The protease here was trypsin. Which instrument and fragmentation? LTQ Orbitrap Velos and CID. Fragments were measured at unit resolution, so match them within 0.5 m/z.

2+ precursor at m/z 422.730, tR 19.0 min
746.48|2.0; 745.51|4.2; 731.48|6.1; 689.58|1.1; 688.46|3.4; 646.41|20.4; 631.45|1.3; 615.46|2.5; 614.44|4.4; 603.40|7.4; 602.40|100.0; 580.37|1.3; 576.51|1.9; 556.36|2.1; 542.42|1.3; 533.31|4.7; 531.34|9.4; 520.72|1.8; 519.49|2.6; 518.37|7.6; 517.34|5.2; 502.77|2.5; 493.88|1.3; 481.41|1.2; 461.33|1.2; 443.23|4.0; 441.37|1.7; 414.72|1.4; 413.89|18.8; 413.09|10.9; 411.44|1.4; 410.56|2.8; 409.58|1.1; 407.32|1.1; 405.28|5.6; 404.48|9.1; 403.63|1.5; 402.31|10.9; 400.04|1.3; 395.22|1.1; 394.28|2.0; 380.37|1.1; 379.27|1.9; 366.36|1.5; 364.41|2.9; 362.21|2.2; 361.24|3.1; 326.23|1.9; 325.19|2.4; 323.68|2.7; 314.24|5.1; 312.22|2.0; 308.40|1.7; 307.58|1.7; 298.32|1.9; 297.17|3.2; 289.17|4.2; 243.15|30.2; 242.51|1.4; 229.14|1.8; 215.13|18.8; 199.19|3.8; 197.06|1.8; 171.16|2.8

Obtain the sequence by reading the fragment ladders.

At charge 2+, a precursor m/z of 422.730 gives a neutral mass of 843.445 Da.

In the y series, reading runs from the C-terminus and begins at water plus a proton (19.018):
y2 289.17: +270.15 = maybe N + R; order not shown
y3 402.31: +113.14 = L/I
y4 531.34: +129.03 = E
y5 602.40: +71.06 = A
y6 731.48: +129.08 = E
What remains between the final y ion and the whole peptide (MH+)? 112.97 = L/I

b ions read from the N-terminal end; the starting point is a proton (1.007):
b2 243.15: +242.14 = maybe E + L/I, or K/Q + N; order not shown
b3 314.24: +71.09 = A
b4 443.23: +128.99 = E
b5 556.36: +113.13 = L/I
What remains between the final b ion and the whole peptide (MH+, less water)? 270.08 = maybe N + R; order not shown

The steps fix LEAEL{270.15}, where a mass stands for residues that they leave open. L is written for L/I.

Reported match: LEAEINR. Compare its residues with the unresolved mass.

270.15 = NR (calculated 270.144)
The peptide's calculated mass is 843.445 Da.

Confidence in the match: probable, 95%
Interpreted peaks:
215.13	a(2)
243.15	b(2)
289.17	y(2)
314.24	b(3)
402.31	y(3)
413.89	precursor-H2O^2+
443.23	b(4)
531.34	y(4)
556.36	b(5)
602.40	y(5)
603.40	y(5) iso1
731.48	y(6)